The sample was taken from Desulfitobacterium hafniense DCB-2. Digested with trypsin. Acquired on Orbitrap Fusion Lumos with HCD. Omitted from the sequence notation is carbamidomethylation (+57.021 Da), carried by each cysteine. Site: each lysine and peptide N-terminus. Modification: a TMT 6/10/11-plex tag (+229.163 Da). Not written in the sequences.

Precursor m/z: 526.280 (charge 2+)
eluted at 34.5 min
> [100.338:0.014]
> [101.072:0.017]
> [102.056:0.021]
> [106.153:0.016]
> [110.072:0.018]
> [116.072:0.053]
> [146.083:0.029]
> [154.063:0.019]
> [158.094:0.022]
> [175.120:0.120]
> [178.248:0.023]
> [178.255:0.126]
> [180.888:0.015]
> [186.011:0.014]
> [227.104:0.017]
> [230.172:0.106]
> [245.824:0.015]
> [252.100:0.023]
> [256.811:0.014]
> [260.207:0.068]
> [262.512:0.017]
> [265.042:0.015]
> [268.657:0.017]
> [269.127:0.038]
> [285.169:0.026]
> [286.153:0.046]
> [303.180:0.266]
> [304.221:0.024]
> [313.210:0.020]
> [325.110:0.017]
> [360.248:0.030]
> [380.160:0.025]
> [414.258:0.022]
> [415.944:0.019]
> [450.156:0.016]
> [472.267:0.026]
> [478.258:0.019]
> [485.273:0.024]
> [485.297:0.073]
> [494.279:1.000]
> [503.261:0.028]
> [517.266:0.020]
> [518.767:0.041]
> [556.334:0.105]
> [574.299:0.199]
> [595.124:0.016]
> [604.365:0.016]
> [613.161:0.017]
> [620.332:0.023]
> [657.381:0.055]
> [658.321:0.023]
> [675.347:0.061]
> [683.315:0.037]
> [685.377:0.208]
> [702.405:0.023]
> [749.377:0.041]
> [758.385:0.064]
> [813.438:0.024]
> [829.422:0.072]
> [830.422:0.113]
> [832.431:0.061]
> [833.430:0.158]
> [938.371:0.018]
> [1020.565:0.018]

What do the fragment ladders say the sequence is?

The precursor appears at m/z 526.280 with charge 2+; its neutral mass is 1050.545 Da.

We read the y series from the C-terminus, starting from water plus a proton (19.018):
y1 175.120: +156.102 = R
y2 303.180: +128.060 = Q
y4 503.261: +200.081 = possibly A + E (order not shown)
y5 574.299: +71.038 = A
y6 675.347: +101.048 = T
Step from the last y ion to MH+: 376.21 = M(+15.99) with the terminal +229.16

From the N-terminus, the b series, with one proton (1.007) as its origin:
b2 478.258: +477.251 = possibly M(+15.99) + T, after taking off the terminal +229.16 (order not shown)
b4 620.332: +142.074 = tentatively A + A
b5 749.377: +129.045 = E
Gap from the last b ion to MH+ - H2O: 284.17 = possibly Q + R (order not shown)

Between the cleavages of b 620.332 and y 503.261, by the precursor mass: 71.03 = A

It matches M(ox)TAAEQR, which is 1050.533 Da by calculation.

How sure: confident, 99%
Assigned peaks: 494.279: precursor-CH4SO^2+; 303.180: y2; 685.377: b5-CH4SO; 574.299: y5; 175.120: y1; 230.172: whole tag; 556.334: b4-CH4SO; 485.297: b3-CH4SO; 675.347: y6; 286.153: y2-NH3; 749.377: b5; 503.261: y4; 285.169: y2-H2O; 813.438: b6-CH4SO; 620.332: b4; 658.321: y6-NH3; 158.094: y1-NH3; 414.258: b2-CH4SO; 102.056: imm. E; 478.258: b2; 101.072: imm. Q